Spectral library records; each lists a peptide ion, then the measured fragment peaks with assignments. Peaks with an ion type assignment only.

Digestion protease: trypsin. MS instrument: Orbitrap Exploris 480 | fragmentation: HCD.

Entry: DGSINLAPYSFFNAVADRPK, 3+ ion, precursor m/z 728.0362
120.081,231 (imm. F)
136.076,324 (imm. Y)
169.096,78 (internal-AP)
173.056,179 (b2)
200.139,177 (internal-IN-CO)
228.134,499 (internal-IN)
232.092,137 (a3)
233.128,134 (internal-PY-CO)
242.077,266 (b3-H2O)
244.165,91 (y2)
260.087,603 (b3)
261.122,110 (internal-PY)
299.171,178 (internal-NLA)
341.219,85 (internal-INL)
348.155,112 (internal-PYS)
355.160,191 (b4-H2O)
400.266,166 (y3)
470.188,149 (b5-NH3)
515.293,75 (y4)
586.330,275 (y5)
685.400,197 (y6)
747.876,80 (y13-NH3^2)
756.386,999 (y13^2)
791.903,667 (y14^2)
848.445,147 (y15^2)
870.478,269 (y8)
905.467,204 (y16^2)
1017.546,269 (y9)
1164.613,140 (y10)
1251.646,216 (y11)
1414.715,86 (y12)
1511.762,391 (y13)
Confidence in the match: very strong, 99%

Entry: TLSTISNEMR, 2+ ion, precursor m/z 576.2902
175.119,116 (y1)
187.144,999 (a2)
215.139,301 (b2)
244.092,74 (internal-NE)
385.210,68 (b4-H2O)
636.271,338 (y5)
749.359,170 (y6)
850.410,158 (y7)
937.439,902 (y8)
Confidence in the match: very strong, 99%